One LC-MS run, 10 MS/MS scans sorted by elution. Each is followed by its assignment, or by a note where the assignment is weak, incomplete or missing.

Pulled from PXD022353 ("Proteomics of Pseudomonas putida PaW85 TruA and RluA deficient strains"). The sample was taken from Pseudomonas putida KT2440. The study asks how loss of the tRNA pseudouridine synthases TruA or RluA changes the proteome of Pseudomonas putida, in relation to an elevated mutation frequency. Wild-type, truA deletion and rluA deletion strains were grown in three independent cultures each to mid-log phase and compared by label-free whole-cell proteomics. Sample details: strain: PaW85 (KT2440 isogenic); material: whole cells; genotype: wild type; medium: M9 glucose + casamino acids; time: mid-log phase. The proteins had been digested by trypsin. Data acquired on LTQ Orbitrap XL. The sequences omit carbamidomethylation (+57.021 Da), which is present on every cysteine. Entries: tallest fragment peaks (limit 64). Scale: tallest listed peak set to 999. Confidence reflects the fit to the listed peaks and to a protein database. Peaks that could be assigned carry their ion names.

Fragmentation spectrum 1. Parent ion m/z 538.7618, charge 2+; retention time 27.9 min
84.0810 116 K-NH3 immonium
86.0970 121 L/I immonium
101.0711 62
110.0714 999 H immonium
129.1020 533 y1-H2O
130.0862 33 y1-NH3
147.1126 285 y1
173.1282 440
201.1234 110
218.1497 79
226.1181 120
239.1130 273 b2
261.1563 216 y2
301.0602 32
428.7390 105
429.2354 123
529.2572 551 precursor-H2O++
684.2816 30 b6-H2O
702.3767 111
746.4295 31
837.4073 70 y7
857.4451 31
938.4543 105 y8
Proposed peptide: HTTCTTLNK at M+1, firm, 99%
Molecular formula: C43H74N14O16S
Cleavages seen: 4 of 8
From protein: Acetyl-CoA acetyltransferase (PP_2215, Q88KS4)
Residues whose order the peaks leave open: T3-L7

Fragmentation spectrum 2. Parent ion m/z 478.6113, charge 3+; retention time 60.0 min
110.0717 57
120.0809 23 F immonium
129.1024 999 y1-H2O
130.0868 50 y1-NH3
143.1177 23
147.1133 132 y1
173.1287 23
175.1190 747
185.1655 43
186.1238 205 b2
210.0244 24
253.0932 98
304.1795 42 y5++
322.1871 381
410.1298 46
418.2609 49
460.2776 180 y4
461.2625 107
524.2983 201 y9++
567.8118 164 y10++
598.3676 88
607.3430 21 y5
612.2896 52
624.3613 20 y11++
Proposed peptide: GKISPTNKFIAEK at M+1, firm, 99%
Molecular formula: C65H109N17O19
Cleavages seen: 6 of 12
From protein: Glutamylpolyamine synthetase (spuB, Q88CJ7)
Residues whose order the peaks leave open: G1-K2, P5-K8, I10-E12

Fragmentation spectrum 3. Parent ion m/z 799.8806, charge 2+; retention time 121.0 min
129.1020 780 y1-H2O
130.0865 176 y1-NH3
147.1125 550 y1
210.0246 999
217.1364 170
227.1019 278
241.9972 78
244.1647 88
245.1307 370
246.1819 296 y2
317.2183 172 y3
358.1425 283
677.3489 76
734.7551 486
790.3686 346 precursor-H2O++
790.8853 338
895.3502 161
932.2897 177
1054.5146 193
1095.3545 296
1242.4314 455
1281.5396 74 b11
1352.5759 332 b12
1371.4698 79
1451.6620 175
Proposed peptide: ERFTMDDGLSEAVK at M+1, good, 90%
Molecular formula: C67H108N18O25S
Cleavages seen: 3 of 13
From protein: Valine--tRNA ligase (valS, Q88P76)
Residues whose order the peaks leave open: E1-E11

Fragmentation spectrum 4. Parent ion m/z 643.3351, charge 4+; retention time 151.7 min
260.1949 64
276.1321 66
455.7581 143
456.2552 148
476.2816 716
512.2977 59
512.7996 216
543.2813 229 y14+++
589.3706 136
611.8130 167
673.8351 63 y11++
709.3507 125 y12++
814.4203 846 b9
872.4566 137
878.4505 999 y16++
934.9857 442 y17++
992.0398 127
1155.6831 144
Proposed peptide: AAGETSALLGAPIAHKDLFCTNGVR at M+1, tentative, 60%

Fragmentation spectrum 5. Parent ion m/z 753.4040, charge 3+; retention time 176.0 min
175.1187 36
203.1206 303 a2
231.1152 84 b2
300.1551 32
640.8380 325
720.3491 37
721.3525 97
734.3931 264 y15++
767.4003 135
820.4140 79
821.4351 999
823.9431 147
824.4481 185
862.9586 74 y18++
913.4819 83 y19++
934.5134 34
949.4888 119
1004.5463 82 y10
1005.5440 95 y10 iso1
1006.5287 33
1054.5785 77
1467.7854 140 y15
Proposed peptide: MVSLTGSIPTGAHIISATADSVK at M+2, tentative, 60%

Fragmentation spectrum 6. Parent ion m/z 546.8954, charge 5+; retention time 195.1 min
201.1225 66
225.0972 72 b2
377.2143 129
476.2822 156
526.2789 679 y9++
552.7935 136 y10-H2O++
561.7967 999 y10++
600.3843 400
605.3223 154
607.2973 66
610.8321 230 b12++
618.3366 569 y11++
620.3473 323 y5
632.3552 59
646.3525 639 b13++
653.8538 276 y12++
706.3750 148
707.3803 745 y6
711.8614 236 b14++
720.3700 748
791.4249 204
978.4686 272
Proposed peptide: SHLVKEIDALGGAMALATDKSGIQFR at M+2, good, 90%
Molecular formula: C119H198N34O37S
Cleavages seen: 9 of 25
From protein: tRNA uridine 5-carboxymethylaminomethyl modification enzyme MnmG (mnmG, Q88RW8)
Residues whose order the peaks leave open: S1-H2, L3-G12, T18-K20, G22-R26

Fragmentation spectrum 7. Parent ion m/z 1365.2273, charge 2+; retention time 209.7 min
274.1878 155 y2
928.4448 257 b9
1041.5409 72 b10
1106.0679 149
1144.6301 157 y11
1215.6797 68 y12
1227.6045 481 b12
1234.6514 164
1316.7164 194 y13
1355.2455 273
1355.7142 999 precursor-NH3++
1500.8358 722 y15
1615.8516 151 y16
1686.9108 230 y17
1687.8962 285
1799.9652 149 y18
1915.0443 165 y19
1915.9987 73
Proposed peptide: LFGSIGTHDIADALTASGVEVAKAEVR at M+2, good, 90%
Molecular formula: C119H195N33O40
Cleavages seen: 9 of 26
From protein: Large ribosomal subunit protein bL9 (rplI, Q88DF1)
Residues whose order the peaks leave open: L1-H8, A13-L14, S17-E25, V26-R27

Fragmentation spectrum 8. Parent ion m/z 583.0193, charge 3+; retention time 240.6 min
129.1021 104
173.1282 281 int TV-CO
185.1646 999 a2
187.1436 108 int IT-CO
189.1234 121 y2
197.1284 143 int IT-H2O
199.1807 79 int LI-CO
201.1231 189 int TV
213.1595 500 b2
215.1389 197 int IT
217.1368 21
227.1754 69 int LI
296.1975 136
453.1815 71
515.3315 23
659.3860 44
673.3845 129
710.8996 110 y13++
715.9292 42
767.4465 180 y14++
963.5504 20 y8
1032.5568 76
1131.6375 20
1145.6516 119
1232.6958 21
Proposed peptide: VLITVSAVKKFEELLG at M+1, good, 90%
Molecular formula: C82H140N18O23
Cleavages seen: 4 of 15
From protein: Large ribosomal subunit protein uL4 (rplD, Q88QN4)
Residues whose order the peaks leave open: V1-L2, T4-V8, K9-L14, L15-G16

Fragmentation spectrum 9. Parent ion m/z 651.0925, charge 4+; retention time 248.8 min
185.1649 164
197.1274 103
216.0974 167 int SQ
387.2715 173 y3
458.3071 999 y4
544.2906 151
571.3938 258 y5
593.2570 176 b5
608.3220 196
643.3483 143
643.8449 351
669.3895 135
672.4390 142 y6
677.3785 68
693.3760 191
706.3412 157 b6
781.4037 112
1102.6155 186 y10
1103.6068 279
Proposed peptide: YDSQVLVEQWIHGPEFTIAVLR at M+1, good, 90%
Molecular formula: C121H182N30O34
Cleavages seen: 7 of 21
From protein: D-alanine--D-alanine ligase B (ddlB, Q88N74)
Residues whose order the peaks leave open: Y1-V5, V7-H12, G13-F16, V20-R22

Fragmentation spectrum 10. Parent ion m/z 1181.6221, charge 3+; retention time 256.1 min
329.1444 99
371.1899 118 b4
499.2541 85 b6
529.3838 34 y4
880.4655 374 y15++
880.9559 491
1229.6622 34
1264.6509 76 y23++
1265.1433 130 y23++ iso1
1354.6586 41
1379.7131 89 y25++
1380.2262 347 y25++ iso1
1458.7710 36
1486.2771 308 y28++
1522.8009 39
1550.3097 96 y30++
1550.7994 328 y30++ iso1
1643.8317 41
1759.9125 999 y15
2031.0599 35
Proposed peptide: AALDAGAGGVMVALNSINGVPATSNTWLMNDLLRK at M+2, speculative, 30%; alternatively AALDAGAGGVMVALNSIN[+0.9840]GVPATSNTWLMNDLLRK at M+1, speculative, 20%; alternatively AAIDAGAGGVMVALNSINGVPATSNTWLMNDLLRK at M+2, speculative, 5%